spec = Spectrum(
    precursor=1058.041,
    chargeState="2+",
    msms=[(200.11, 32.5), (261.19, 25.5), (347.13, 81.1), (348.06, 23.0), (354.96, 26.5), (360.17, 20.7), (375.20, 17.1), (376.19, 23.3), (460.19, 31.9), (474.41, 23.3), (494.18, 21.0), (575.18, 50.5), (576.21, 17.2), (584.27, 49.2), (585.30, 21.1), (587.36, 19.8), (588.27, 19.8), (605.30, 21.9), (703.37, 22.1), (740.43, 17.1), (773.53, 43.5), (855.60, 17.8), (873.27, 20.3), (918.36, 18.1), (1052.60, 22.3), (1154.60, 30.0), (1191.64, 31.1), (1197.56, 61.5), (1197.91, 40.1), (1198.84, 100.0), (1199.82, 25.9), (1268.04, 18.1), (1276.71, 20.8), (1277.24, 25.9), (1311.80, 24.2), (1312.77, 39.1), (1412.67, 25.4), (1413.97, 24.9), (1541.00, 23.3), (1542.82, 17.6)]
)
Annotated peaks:
360.17,y3
474.41,y4
587.36,y5
773.53,y7
1197.56,y11
1311.80,y12
1541.00,y14
200.11,b2
347.13,b3
460.19,b4
575.18,b5
703.37,b6
918.36,b8
855.60,y8-NH3
1412.67,y13 or b13-NH3
576.21,b5 isotope
Likeliest peptide: (+57.02)-AAM(+15.99)LDQTNPEVVSVLNNVK
ID confidence: more likely than not, 75%

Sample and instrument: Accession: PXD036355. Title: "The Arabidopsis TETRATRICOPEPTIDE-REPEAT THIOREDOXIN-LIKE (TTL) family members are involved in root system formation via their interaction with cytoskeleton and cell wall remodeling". Biological source: Arabidopsis thaliana. Sample details: material: seedlings (2-week-old); extract: anti-GFP immunoprecipitate. Proteins were subjected to digestion with trypsin. Instrument: Orbitrap Fusion. Low-resolution MS/MS; allow 0.5 m/z on fragment masses.